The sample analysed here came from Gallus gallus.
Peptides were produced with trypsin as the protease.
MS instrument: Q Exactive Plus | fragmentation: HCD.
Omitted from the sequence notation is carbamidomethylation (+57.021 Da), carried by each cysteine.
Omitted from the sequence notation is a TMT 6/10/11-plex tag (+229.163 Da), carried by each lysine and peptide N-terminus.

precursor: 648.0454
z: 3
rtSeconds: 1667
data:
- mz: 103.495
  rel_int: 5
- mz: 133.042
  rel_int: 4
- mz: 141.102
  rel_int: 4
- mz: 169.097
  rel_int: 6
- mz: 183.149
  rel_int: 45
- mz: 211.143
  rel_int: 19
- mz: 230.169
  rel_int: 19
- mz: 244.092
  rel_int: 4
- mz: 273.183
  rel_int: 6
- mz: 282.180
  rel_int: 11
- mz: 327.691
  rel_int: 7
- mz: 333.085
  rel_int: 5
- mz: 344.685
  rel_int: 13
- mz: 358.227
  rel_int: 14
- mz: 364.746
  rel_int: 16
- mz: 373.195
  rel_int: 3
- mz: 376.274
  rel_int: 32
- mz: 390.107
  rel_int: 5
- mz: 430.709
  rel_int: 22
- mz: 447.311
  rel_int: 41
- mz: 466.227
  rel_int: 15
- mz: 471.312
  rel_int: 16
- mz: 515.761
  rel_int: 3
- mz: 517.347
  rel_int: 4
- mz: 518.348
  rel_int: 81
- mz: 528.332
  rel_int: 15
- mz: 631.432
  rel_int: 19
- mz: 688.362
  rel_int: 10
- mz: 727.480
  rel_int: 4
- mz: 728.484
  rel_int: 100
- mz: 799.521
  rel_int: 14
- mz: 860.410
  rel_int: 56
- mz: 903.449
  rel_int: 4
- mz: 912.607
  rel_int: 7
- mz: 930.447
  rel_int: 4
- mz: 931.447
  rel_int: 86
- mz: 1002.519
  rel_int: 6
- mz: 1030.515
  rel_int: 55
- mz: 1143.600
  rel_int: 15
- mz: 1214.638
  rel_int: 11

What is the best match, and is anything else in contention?
QLGCGDAVLAPIAAK, 99%

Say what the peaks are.
y1 376.274
y2 447.311
y3 518.348
y4 631.432
y5 728.484
y5^2 364.746
y6 799.521
y7 912.607
b1 358.227
b2 471.312
b3 528.332
b4 688.362
b6 860.410
b7 931.447
b8 1030.515
b9 1143.600
b10 1214.638
a7 903.449
a8 1002.519
int(AP-28) 141.102
int(AP) 169.097
int(PI-28) 183.149
int(PI) 211.143
int(GDA) 244.092
int(LAP) 282.180
int(CGD) 333.085
int(GCGD) 390.107
C(cam) immonium 133.042
cleaved tag 230.169

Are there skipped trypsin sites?
There are none.

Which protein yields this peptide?
Soluble scavenger receptor cysteine-rich domain-containing protein SSC5D (PIT54, A0A8V0XEL0), residues 217 to 231 (other genes whose proteins hold it: 1).

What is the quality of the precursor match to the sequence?
The error is +1.1 ppm relative to the theoretical m/z of 648.0447.